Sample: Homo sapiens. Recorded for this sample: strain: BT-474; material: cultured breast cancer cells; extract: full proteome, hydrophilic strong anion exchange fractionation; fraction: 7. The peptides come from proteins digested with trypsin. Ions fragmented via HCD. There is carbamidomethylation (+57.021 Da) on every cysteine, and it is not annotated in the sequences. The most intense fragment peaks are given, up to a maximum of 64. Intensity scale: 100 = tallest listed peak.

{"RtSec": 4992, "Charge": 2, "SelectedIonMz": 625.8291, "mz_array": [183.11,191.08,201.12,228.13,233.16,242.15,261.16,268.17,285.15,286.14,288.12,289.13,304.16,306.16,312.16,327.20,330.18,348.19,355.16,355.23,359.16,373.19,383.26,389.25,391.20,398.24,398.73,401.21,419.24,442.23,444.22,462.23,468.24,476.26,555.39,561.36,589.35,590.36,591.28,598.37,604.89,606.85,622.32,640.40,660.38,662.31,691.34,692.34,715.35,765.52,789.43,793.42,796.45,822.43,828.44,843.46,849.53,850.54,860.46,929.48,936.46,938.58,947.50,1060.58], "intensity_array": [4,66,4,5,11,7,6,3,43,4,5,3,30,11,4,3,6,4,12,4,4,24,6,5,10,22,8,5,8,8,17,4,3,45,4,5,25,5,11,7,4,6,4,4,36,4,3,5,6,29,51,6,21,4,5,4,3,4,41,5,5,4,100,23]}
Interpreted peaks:
306.16 → y2 +MR
419.24 → y3 +I
476.26 → y4 +G
589.35 → y5 +I
660.38 → y6 +A
789.43 → y7 +E
860.46 → y8 +A
947.50 → y9 +S
1060.58 → y10 +L
191.08 → b1 +(+43.01)-F
304.16 → b2 +L
391.20 → b3 +S
462.23 → b4 +A
591.28 → b5 +E
662.31 → b6 +A
289.13 → y2-NH3
929.48 → y9-H2O
373.19 → b3-H2O
444.22 → b4-H2O
183.11 → internal LS-H2O
201.12 → internal LS
242.15 → internal AIG
288.12 → internal SAE
355.23 → internal AIGI
359.16 → internal SAEA
Ranked matches:
1. (+43.01)-FLSAEAIGIMR - 0.99
Modifications: carbamylation on the N-terminus; Molecular formula: C55H91N15O16S; Monoisotopic mass: 1249.6489 Da; Error: -4.2 ppm; Bond coverage: 9 of 10; Species: Homo sapiens; Precursor neutral mass: 1249.644 Da; Stretches of unproven order: M10-R11